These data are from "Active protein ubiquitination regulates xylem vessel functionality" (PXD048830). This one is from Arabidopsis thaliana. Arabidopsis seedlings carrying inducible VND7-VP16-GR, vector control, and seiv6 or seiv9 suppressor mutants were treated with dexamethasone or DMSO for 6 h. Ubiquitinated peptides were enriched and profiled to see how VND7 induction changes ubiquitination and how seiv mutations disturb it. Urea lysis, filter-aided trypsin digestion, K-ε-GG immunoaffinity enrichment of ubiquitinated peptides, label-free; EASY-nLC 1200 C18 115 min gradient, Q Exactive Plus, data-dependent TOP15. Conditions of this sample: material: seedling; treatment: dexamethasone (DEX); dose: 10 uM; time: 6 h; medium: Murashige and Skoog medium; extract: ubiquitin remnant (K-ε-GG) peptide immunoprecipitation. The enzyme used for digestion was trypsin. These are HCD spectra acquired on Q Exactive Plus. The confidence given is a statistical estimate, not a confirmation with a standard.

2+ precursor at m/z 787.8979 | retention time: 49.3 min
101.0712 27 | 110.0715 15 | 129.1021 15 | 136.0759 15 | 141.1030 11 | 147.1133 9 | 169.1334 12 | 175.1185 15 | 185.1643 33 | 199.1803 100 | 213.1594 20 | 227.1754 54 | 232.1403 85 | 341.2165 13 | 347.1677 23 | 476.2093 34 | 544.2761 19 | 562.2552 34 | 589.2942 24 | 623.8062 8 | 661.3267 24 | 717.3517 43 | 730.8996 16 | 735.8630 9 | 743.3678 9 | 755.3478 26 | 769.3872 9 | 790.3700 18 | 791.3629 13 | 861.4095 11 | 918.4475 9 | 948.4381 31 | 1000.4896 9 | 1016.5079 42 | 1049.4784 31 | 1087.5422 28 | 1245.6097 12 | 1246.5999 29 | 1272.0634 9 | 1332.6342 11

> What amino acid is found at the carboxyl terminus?
Arginine, R.

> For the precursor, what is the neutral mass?
Applying (m/z − 1.00728) × 2 yields 1573.781 Da.

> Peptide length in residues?
Peptide length = 14 residues.

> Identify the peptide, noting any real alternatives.
K[GG]SPVTSAEVSQDGR [very likely, 90%]

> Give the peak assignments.
101.0712 = immonium Q | 175.1185 = y1 | 232.1403 = y2 | 347.1677 = y3 | 562.2552 = y5 | 661.3267 = y6 | 790.3700 = y7 | 861.4095 = y8 | 948.4381 = y9 | 1049.4784 = y10 | 1245.6097 = y12 | 1332.6342 = y13

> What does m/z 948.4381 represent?
For m/z 948.4381, the assignment is y9: the last 9 residues (SAEVSQDGR), charge 1+.

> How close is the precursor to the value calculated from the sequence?
Calculated m/z: 787.8921; error: +7.4 ppm.